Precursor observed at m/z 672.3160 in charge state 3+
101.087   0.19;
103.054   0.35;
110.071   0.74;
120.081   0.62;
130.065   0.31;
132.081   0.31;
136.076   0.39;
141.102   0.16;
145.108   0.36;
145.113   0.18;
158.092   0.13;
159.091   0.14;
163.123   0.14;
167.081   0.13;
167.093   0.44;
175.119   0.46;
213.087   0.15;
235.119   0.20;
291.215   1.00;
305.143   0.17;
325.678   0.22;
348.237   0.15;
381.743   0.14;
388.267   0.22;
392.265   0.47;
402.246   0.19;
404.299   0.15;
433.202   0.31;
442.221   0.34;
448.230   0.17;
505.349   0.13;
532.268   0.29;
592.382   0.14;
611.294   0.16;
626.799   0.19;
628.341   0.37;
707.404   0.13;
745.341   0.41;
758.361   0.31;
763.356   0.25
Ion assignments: 110.071 (immonium H) | 120.081 (immonium F) | 136.076 (immonium Y) | 145.108 (intact tag) | 158.092 (y1-NH3) | 159.091 (immonium W) | 175.119 (y1) | 235.119 (PH internal) | 305.143 (b1) | 433.202 (b2) | 448.230 (y3) | 532.268 (b3) | 611.294 (y4) | 626.799 (y9²⁺) | 745.341 (b6-H2O) | 758.361 (y5) | 763.356 (b6)
Peptide call: [+144.1021]-C[+57.0215]QVSGSPPHYFYWSR, 99%
Modifications: an iTRAQ 4-plex tag on the N-terminus and carbamidomethylation on C1; Monoisotopic mass: 2013.9278 Da; Error: -0.8 ppm; Intensity explained: 47%; Backbone bonds with an ion: 8 of 14; Species: Homo sapiens; Measured neutral mass: 2013.926 Da

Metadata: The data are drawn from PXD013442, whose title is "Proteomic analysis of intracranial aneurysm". The material is from Homo sapiens. Recorded for this sample: material: brain vessel tissue; groups in itraq mix: control and three intracranial aneurysm subgroups (pooled). The enzyme used for digestion was trypsin. Acquisition: HCD on LTQ Orbitrap.